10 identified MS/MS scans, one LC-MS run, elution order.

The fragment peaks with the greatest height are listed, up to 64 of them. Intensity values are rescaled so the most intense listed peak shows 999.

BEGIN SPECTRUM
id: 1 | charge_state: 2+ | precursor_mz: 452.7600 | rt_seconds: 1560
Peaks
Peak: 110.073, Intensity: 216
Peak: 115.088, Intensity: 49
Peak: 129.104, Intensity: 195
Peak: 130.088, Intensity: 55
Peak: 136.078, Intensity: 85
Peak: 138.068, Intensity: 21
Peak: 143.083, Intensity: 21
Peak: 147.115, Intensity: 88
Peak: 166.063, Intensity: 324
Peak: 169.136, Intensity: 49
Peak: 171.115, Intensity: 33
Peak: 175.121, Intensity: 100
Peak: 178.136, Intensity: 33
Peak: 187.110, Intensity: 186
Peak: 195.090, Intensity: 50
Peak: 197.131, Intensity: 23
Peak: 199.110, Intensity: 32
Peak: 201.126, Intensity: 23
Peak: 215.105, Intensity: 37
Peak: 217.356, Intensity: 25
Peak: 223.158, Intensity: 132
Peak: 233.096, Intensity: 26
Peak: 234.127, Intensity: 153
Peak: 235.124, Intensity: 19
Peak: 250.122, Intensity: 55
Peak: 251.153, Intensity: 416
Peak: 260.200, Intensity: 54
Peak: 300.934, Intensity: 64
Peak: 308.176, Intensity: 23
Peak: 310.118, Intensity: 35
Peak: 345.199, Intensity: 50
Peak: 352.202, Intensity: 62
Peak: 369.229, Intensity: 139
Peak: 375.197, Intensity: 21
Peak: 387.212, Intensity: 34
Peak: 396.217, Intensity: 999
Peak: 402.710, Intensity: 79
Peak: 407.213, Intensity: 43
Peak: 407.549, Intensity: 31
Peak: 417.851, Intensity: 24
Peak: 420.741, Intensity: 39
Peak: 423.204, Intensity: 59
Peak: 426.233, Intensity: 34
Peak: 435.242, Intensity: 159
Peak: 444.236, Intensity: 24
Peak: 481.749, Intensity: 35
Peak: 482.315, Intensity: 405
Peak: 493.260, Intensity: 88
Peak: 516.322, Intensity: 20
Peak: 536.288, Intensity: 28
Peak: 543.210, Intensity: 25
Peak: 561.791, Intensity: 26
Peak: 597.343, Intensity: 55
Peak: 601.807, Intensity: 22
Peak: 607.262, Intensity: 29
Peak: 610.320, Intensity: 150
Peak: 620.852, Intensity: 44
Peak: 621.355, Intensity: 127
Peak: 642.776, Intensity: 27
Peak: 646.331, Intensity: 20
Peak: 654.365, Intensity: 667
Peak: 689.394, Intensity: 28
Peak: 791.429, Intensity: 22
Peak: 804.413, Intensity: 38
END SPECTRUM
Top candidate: IHGDIPPR
ID confidence: almost certain
Fragment annotation:
mz,ion
110.073,Imm-H
175.121,y1
195.090,internal HG
223.158,a2
251.153,b2
308.176,b3
310.118,internal HGD
352.202,y3-NH3
369.229,y3
387.212,y7-H2O 2+
396.217,y7 2+
423.204,b4
482.315,y4
536.288,b5
597.343,y5
654.365,y6
791.429,y7

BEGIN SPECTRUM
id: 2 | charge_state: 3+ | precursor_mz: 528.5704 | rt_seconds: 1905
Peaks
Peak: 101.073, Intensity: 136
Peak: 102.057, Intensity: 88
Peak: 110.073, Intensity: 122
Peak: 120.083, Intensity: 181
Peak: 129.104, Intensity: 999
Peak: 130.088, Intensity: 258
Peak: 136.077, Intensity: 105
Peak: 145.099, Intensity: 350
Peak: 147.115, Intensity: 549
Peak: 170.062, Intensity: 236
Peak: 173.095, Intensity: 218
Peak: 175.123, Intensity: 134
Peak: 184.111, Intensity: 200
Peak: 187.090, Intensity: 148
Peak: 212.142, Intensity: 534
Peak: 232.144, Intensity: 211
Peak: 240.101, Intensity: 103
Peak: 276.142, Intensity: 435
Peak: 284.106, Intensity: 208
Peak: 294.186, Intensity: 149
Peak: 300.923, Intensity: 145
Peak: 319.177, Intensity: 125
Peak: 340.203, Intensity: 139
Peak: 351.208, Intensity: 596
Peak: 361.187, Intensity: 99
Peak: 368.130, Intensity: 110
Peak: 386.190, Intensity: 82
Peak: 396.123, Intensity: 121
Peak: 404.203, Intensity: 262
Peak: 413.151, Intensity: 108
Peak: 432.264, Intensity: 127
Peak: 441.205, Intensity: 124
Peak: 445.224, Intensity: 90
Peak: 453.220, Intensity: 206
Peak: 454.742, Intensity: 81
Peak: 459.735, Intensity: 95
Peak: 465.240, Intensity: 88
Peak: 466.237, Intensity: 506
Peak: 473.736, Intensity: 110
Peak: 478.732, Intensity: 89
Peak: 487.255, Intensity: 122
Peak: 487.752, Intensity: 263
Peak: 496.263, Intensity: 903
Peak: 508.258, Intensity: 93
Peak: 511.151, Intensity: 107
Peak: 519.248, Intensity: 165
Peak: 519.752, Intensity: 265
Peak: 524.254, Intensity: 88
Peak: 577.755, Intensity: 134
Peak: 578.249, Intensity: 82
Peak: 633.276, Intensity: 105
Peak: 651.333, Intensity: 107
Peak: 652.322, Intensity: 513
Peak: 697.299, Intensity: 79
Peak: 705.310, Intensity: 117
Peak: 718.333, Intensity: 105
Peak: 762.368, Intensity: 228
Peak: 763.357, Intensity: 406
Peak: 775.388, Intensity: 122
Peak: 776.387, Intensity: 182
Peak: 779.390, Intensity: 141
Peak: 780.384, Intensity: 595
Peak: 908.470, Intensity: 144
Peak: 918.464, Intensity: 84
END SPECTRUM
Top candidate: TAEQASDYGHSFDR
ID confidence: highly likely
Fragment annotation:
mz,ion
101.073,Imm-Q
102.057,Imm-E
110.073,Imm-H
120.083,Imm-F
136.077,Imm-Y
145.099,a2
173.095,b2
175.123,y1
441.205,y7 2+
524.254,y4
577.755,y10 2+
633.276,y11-NH3 2+
697.299,y12-H2O 2+
718.333,y6

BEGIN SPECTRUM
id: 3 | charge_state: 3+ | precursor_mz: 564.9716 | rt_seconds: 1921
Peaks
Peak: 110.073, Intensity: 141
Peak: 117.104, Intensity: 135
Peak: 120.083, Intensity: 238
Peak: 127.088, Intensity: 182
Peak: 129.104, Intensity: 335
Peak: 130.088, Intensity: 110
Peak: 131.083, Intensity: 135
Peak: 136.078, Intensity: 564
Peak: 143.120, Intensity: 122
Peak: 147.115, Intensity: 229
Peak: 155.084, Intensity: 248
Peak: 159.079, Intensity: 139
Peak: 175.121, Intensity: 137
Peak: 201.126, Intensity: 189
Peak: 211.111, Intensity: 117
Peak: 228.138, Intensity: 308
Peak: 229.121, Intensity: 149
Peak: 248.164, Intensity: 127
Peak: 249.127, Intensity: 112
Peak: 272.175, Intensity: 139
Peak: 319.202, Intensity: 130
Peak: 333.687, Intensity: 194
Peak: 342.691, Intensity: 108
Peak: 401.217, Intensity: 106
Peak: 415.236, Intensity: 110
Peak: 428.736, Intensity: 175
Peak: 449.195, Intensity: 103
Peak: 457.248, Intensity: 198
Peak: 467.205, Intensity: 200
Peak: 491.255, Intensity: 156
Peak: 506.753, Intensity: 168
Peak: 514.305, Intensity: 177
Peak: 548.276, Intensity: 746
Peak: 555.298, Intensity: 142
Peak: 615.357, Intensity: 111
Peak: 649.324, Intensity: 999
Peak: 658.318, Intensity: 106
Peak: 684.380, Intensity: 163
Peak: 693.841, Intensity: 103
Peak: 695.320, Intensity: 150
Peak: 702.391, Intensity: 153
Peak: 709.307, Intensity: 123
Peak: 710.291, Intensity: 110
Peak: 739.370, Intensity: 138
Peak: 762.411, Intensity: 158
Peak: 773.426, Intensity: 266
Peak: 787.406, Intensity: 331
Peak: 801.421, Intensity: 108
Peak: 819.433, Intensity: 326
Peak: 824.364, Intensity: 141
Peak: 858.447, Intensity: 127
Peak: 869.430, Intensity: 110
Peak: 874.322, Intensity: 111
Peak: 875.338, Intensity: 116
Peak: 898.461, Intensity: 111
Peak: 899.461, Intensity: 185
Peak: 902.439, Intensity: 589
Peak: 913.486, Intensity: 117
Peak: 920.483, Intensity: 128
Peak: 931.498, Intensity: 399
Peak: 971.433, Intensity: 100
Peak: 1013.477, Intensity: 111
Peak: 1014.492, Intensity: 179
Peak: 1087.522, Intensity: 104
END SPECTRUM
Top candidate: KGTAGVTSATGLTGGDATK
ID confidence: almost certain
Fragment annotation:
mz,ion
129.104,y1-H2O
130.088,y1-NH3
131.083,internal GT-CO
147.115,y1
159.079,internal GT
201.126,internal VT
228.138,internal AGV
248.164,y2
319.202,y3
342.691,b8-H2O 2+
401.217,y9-H2O 2+
415.236,b5
428.736,b10-H2O 2+
457.248,b11-H2O 2+
491.255,y5
514.305,b6
548.276,y6
615.357,b7
649.324,y7
684.380,b8-H2O
702.391,b8
762.411,y8
773.426,b9
801.421,y9-H2O
819.433,y9
913.486,b11-H2O
920.483,y10
931.498,b11

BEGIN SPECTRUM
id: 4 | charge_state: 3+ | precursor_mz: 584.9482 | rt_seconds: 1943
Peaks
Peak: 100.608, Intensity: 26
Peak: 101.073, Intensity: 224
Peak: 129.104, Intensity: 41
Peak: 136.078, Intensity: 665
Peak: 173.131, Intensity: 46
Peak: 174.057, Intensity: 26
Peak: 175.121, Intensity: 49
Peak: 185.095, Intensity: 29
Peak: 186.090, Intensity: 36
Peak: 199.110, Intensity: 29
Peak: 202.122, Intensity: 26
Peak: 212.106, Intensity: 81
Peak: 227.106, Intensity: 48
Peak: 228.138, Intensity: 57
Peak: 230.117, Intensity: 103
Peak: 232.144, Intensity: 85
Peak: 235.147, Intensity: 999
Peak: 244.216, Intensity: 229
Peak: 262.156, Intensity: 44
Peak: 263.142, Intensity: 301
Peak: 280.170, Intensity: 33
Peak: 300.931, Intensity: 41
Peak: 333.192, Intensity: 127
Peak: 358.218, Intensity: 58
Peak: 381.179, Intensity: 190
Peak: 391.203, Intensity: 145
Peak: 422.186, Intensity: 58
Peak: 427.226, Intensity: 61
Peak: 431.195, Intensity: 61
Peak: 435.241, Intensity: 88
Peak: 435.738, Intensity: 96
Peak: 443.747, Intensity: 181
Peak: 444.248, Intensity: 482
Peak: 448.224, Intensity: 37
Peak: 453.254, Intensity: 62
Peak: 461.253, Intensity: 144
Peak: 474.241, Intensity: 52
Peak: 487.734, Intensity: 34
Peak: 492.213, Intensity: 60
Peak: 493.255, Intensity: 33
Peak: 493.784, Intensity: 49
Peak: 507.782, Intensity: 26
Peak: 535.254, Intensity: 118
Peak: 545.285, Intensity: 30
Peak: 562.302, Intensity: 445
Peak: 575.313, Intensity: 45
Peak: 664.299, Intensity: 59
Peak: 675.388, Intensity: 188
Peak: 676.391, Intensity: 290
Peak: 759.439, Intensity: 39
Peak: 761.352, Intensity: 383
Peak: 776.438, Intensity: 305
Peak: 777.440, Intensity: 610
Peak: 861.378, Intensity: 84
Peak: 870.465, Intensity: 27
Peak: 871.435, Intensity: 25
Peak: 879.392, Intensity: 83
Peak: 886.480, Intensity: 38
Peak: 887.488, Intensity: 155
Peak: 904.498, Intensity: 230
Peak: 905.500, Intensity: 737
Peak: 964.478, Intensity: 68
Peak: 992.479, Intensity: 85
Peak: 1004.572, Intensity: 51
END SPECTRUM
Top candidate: RPGGYC[Carbamidomethyl]TSLPESGESR
ID confidence: highly likely
Fragment annotation:
mz,ion
136.078,Imm-Y
175.121,y1
212.106,internal PGG
262.156,y2
381.179,y7 2+
391.203,y3
427.226,internal SLPE
431.195,y4-NH3
448.224,y4
487.734,b9-H2O 2+
535.254,y5
664.299,y6
761.352,y7
861.378,b8-H2O
879.392,b8
964.478,a9
992.479,b9
Probably mixed in: YVQTLTQTGR, 2+, precursor 583.82. Ions: y2 232.144, b2 263.142, y3 333.192, y4 461.253, y5 562.302, y6 675.388, y7 776.438, y8 904.498

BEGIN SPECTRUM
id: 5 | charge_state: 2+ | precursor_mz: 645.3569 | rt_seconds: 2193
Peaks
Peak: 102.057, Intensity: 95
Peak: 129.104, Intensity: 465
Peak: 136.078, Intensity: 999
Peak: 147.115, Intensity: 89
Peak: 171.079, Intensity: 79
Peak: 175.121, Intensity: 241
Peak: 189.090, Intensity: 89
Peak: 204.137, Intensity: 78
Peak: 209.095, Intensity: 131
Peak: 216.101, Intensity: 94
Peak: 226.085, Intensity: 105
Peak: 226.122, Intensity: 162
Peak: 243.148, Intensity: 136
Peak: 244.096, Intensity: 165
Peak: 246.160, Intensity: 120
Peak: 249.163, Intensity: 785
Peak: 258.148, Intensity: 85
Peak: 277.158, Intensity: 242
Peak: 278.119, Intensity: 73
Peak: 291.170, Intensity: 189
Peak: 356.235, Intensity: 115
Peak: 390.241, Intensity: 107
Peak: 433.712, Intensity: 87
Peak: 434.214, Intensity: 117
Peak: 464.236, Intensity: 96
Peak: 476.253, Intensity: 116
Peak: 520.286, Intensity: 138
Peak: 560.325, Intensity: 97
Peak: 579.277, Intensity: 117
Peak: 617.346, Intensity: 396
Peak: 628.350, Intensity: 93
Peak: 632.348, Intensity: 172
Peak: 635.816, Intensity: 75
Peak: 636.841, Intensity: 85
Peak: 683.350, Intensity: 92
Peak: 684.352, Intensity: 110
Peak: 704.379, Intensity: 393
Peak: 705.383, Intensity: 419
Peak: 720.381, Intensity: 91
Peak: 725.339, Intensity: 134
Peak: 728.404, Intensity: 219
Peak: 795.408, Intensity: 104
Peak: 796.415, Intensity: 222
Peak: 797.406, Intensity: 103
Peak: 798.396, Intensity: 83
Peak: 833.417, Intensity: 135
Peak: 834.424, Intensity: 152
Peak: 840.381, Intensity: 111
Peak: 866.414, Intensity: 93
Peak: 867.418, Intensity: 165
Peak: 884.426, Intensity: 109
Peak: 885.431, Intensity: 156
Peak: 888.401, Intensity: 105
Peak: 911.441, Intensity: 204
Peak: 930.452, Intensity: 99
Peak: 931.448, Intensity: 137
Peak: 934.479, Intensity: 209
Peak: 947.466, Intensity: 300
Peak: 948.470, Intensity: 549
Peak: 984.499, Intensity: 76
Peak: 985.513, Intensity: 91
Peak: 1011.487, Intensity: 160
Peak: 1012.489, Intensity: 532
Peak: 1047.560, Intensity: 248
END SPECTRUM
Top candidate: NKLDVMISNQK
ID confidence: highly likely
Fragment annotation:
mz,ion
129.104,y1-H2O
147.115,y1
226.122,b2-NH3
243.148,b2
258.148,y2-NH3
277.158,b5-NH3 2+
356.235,b3
476.253,y4
636.841,parent-NH3 2+
684.352,b6-NH3
720.381,y6
934.479,y8
1047.560,y9

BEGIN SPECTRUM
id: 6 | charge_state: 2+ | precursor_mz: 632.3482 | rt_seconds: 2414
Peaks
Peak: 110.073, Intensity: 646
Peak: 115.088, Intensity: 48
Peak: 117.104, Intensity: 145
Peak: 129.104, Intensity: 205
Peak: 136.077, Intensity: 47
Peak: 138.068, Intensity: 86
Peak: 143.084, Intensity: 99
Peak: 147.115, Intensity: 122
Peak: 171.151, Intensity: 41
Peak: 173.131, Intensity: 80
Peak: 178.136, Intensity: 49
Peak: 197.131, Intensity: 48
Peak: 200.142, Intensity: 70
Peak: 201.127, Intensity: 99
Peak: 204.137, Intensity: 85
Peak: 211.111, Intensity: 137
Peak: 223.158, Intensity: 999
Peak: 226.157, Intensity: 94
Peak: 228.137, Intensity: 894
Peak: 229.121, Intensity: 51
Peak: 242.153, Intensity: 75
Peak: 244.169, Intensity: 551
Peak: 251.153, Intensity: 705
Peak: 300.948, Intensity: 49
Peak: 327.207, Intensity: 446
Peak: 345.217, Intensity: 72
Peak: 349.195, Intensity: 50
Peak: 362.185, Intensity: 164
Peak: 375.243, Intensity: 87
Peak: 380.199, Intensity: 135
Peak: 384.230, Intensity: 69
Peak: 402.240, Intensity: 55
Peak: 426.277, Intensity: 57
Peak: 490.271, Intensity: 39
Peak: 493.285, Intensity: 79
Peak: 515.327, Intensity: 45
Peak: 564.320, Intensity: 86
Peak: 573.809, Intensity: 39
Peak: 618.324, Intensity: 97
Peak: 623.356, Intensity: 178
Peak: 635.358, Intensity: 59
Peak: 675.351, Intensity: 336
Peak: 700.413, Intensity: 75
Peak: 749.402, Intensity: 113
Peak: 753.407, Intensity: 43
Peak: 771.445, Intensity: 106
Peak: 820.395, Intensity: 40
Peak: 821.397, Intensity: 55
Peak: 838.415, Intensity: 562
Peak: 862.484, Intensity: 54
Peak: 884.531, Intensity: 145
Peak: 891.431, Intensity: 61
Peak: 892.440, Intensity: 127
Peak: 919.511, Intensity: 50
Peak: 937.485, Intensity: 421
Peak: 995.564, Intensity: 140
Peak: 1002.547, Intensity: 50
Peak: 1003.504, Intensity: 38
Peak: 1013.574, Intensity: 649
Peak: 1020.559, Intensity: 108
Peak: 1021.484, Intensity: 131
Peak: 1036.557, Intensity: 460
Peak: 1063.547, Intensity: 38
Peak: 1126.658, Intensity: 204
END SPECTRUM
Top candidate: VQVVYGGADISR
ID confidence: almost certain
Fragment annotation:
mz,ion
136.077,Imm-Y
200.142,a2
211.111,b2-NH3
228.137,b2
327.207,b3
375.243,y3
426.277,b4
490.271,y4
573.809,y11-H2O 2+
618.324,y6
675.351,y7
821.397,y8-NH3
838.415,y8
937.485,y9
1002.547,b10
1036.557,y10
Probably mixed in: HIELAANIGTPK, 2+, precursor 632.37. Ions: y1 147.115, y2 244.169, b2 251.153, y3 345.217, b3 380.199, y4 402.240, b4 493.285, y5 515.327, b5 564.320, b6 635.358, y7 700.413, b7 749.402, y8 771.445, b8 862.484, y9 884.531, b9 919.511, y10 1013.574, b10 1020.559, y11 1126.658

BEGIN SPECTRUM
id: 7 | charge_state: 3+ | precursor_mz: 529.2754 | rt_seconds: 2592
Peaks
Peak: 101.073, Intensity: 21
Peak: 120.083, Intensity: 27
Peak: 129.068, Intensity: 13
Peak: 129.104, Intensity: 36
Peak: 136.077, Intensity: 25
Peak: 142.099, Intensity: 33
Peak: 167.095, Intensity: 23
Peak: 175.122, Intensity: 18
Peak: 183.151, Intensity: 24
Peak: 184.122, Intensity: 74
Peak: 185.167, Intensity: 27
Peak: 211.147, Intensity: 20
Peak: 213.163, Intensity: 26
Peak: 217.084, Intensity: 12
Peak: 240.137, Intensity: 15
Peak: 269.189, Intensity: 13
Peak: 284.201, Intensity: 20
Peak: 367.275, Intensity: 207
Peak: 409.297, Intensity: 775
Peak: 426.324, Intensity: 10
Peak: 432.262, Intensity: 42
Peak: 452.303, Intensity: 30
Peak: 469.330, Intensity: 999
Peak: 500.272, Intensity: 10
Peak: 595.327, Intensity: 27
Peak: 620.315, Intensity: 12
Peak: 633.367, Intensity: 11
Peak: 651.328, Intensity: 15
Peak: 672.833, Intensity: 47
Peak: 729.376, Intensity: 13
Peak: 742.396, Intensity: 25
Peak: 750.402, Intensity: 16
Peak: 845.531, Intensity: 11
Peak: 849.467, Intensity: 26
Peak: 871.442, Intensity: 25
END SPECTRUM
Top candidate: GALSEEKEFYSAVR
ID confidence: highly likely
Fragment annotation:
mz,ion
101.073,a2
120.083,Imm-F
129.068,b2
136.077,Imm-Y
175.122,y1
432.262,y4
500.272,y8 2+
595.327,y5
620.315,y10-H2O 2+
672.833,y11 2+
729.376,y12 2+
742.396,y6
871.442,y7

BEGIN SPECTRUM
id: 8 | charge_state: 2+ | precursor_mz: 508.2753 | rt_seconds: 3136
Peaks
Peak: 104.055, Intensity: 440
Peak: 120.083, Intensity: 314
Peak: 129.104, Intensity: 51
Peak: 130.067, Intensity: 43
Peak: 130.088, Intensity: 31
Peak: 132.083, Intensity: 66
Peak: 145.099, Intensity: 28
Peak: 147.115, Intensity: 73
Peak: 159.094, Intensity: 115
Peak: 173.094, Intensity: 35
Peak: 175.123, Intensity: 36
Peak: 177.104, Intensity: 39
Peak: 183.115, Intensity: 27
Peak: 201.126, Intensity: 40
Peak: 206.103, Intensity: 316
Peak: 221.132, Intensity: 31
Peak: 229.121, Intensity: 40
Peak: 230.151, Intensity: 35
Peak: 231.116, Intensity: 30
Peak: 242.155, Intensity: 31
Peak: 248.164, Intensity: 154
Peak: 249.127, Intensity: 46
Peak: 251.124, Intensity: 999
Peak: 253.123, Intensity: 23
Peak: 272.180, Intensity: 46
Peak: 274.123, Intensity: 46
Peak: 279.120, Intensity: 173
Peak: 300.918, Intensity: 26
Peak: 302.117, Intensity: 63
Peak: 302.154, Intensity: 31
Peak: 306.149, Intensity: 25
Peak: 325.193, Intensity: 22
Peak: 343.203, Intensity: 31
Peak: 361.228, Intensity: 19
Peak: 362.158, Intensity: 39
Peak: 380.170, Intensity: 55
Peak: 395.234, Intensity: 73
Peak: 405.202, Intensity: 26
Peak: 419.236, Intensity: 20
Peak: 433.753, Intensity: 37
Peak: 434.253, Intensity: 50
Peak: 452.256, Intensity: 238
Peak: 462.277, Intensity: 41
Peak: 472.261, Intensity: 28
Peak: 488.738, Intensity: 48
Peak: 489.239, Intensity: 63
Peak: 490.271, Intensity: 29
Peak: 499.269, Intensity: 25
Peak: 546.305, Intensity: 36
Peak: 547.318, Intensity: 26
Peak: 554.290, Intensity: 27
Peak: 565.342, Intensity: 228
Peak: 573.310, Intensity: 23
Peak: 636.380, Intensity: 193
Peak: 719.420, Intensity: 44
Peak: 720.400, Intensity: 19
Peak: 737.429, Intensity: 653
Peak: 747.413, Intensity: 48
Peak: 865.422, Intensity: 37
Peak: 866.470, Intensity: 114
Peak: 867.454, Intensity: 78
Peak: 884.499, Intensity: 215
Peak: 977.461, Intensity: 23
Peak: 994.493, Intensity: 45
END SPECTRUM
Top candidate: MFTALGFTK
ID confidence: almost certain
Fragment annotation:
mz,ion
104.055,Imm-M
120.083,Imm-F
129.104,y1-H2O
130.088,y1-NH3
145.099,internal TA-CO
147.115,y1
173.094,internal TA
221.132,internal FT-CO
230.151,y2-H2O
231.116,internal FT-H2O
242.155,internal ALG
248.164,y2
249.127,internal FT
251.124,a2
279.120,b2
306.149,internal GFT
343.203,internal TALG
362.158,b3-H2O
380.170,b3
395.234,y3
419.236,internal LGFT
452.256,y4
499.269,parent-H2O 2+
565.342,y5
636.380,y6
719.420,y7-H2O
720.400,y7-NH3
737.429,y7
884.499,y8

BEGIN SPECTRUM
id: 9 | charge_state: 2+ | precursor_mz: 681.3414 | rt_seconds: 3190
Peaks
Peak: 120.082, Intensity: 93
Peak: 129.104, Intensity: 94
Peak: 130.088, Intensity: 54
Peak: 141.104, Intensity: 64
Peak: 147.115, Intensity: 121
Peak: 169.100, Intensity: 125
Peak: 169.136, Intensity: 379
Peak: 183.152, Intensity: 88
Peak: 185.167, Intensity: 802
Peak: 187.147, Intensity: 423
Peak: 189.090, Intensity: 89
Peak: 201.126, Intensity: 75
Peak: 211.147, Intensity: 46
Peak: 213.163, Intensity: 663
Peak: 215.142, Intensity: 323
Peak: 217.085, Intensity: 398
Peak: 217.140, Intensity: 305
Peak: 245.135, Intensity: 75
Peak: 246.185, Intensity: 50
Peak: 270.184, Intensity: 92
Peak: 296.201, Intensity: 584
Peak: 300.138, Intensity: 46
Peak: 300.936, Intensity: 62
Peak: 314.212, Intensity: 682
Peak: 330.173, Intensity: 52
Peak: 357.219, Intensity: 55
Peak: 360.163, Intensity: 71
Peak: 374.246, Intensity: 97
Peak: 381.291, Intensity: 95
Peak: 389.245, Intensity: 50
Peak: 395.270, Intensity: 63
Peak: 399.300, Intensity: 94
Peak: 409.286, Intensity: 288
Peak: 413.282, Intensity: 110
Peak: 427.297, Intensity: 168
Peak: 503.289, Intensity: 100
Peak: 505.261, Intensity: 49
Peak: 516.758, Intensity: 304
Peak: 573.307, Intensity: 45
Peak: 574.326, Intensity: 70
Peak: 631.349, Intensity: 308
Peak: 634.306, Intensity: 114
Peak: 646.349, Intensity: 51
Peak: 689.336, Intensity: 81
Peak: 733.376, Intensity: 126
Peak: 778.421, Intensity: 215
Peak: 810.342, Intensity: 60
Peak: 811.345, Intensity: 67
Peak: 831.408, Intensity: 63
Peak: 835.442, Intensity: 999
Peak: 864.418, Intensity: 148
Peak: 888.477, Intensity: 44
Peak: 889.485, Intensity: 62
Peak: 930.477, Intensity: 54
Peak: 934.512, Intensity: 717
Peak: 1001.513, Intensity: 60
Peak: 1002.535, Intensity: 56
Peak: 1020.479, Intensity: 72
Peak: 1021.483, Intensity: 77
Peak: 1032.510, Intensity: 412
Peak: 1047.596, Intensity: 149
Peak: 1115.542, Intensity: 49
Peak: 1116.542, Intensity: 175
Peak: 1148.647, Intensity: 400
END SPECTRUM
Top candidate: SELPAMVEQAMR
ID confidence: highly likely
Fragment annotation:
mz,ion
189.090,a2
217.085,b2
330.173,b3
505.261,y4
516.758,y9 2+
573.307,y10 2+
634.306,y5
733.376,y6
864.418,y7
1032.510,y9
Probably mixed in: IVTIVGFGAEQVK, 2+, precursor 680.91. Ions: y1 147.115, b2 213.163, y2 246.185, b3 314.212, y3 374.246, b4 427.297, y4 503.289, y5 574.326, y6 631.349, y7 778.421, y8 835.442, y9 934.512, y10 1047.596, y11 1148.647

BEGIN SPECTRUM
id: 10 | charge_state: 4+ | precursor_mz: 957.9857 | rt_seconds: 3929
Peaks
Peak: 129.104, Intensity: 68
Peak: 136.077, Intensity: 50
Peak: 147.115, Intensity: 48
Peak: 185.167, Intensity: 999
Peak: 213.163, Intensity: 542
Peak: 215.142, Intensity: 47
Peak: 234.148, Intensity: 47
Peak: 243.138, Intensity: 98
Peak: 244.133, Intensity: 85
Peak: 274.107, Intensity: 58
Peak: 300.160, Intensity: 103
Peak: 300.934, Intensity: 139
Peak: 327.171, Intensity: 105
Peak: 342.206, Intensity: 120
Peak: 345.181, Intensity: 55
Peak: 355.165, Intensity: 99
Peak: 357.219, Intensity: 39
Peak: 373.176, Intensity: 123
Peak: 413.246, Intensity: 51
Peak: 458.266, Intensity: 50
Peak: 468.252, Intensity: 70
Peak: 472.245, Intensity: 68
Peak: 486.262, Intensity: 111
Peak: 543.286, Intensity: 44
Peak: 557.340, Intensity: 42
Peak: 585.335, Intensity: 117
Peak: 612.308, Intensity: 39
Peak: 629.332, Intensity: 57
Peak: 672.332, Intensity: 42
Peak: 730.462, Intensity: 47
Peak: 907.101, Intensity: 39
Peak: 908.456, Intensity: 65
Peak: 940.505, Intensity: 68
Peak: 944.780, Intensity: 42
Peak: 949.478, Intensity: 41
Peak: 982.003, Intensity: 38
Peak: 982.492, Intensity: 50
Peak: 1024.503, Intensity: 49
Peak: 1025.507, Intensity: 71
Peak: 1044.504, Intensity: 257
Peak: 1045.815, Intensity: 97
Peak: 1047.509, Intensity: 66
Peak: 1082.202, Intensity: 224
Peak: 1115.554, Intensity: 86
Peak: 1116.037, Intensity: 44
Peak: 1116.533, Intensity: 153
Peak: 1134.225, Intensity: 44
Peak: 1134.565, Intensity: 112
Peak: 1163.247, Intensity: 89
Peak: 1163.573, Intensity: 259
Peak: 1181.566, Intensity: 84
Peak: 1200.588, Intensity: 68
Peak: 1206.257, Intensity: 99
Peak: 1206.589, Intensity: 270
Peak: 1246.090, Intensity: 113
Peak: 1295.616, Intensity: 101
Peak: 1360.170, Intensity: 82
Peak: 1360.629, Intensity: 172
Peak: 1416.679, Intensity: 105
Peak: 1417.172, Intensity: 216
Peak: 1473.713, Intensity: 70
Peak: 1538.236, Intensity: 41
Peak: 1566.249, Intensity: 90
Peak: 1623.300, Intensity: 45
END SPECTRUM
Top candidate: VIESGVLGEILEVEMHYDYFRPEVPESVTNYSK
ID confidence: almost certain
Fragment annotation:
mz,ion
129.104,y1-H2O
136.077,Imm-Y
147.115,y1
185.167,a2
213.163,b2
215.142,internal IE-CO
234.148,y2
243.138,internal IE
244.133,internal SGV
274.107,internal ESG
300.160,internal LGE
342.206,b3
357.219,internal SGVL
373.176,internal ESGV
413.246,internal LGEI
458.266,a5
468.252,b5-H2O
486.262,b5
557.340,a6
585.335,b6
612.308,y5
907.101,y22 3+
908.456,y15 2+
944.780,y23 3+
982.492,y24 3+
1024.503,y9
1025.507,y25 3+
1044.504,y26 3+
1047.509,y17 2+
1082.202,y27 3+
1116.037,y18 2+
1134.225,y29 3+
1134.565,y29 3+ isotope
1163.247,y30 3+
1163.573,y30 3+ isotope
1181.566,y19 2+
1206.257,y31 3+
1206.589,y31 3+ isotope
1246.090,y20 2+
1295.616,y21 2+
1416.679,y23 2+
1417.172,y23 2+ isotope
1566.249,y26 2+

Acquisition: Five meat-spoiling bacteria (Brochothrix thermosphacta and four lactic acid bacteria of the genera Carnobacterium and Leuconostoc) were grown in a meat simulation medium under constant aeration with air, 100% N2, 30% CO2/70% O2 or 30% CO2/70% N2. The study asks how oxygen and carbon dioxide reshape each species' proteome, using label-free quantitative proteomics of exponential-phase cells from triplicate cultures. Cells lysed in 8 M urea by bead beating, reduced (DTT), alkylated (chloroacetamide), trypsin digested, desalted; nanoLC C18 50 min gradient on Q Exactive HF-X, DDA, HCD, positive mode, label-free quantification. Experimental condition: material: bacterial cells; medium: meat simulation medium; time: exponential growth phase. Enzyme used for proteolysis: trypsin. Measured on Q Exactive HF-X (HCD).